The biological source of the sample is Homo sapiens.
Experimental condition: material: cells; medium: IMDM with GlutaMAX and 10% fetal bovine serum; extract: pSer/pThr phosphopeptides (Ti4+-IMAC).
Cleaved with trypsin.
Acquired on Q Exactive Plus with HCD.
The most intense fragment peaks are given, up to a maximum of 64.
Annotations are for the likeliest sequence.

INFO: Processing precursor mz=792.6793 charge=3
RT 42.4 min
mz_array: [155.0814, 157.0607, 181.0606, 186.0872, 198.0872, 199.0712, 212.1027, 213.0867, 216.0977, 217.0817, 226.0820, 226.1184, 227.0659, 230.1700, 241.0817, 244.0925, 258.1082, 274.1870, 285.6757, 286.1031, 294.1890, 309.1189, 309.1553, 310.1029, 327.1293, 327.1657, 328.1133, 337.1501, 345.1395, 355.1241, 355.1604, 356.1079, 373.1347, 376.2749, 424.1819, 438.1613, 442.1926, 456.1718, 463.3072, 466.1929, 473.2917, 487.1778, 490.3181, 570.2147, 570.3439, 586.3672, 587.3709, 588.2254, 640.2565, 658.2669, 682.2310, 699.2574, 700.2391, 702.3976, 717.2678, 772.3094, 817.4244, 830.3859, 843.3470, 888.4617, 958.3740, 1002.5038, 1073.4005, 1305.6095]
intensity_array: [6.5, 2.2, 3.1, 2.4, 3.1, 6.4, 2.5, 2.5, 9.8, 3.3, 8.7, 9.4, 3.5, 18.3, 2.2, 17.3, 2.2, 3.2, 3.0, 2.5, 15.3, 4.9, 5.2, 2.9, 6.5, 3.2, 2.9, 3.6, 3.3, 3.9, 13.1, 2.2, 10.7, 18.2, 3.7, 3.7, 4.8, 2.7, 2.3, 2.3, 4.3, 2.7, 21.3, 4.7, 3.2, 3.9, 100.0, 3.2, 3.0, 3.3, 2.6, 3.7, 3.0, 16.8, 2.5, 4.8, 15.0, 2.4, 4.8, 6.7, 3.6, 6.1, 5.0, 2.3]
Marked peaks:
376.27 y(1) +K[TMT6plex]
490.32 y(2) +N
587.37 y(3) +P
294.19 y(3)++
702.40 y(4) +D
817.42 y(5) +D
888.46 y(6) +A
1002.50 y(7) +N
1305.61 y(10) +SSE
830.39 y(14)++
244.09 b(2) +NE
373.13 b(3) +E
487.18 b(4) +N
588.23 b(5) +T
717.27 b(6) +E
473.29 y(2)-NH3
570.34 y(3)-NH3
285.68 y(3)-NH3++
226.08 b(2)-H2O
227.07 b(2)-NH3
355.12 b(3)-H2O
356.11 b(3)-NH3
570.21 b(5)-H2O
699.26 b(6)-H2O
700.24 b(6)-NH3
216.10 a(2)
345.14 a(3)
155.08 internal PG
186.09 internal NA
199.07 internal ES-H2O
212.10 internal PN
213.09 internal DP
217.08 internal ES
226.12 internal PGA
258.11 internal GAE
327.13 internal DPN
328.11 internal DDP
355.16 internal EPGA
442.19 internal NTEP
230.17 tag ion
Likeliest peptide: NEENTEPGAESSENADDPNK[TMT6plex]
Probability correct: 99%
Mods: a TMT 6/10/11-plex tag on K20
Formula: C91[13C]4H147N26[15N]O44
Calculated mass: 2375.0200 Da
Error: -1.6 ppm
Matched intensity: 82%
Cleavages seen: 13 of 19
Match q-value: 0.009
Organism: Homo sapiens